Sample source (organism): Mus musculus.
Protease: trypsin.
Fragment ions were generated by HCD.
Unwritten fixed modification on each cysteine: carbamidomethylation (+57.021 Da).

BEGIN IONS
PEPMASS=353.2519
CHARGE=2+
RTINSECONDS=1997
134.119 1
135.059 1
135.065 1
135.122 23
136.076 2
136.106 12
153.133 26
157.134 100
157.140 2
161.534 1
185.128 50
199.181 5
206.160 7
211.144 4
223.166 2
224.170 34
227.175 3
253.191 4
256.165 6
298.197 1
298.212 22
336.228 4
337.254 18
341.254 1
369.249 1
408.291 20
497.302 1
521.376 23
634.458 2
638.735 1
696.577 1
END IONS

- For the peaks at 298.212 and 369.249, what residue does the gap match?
  Subtraction gives 71.037, which matches the residue mass of alanine (A) (71.037).

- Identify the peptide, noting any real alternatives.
    ALLALAK[Label:13C(6)]	secure

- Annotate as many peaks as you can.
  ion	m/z
y(1)	153.133
y(2)	224.170
y(3)	337.254
y(4)	408.291
y(5)	521.376
y(6)	634.458
b(2)	185.128
b(3)	298.212
b(4)	369.249
y(1)-H2O	135.122
y(1)-NH3	136.106
y(2)-H2O	206.160
a(2)	157.134
a(4)	341.254
int LL-CO	199.181
int LL	227.175
int ALA	256.165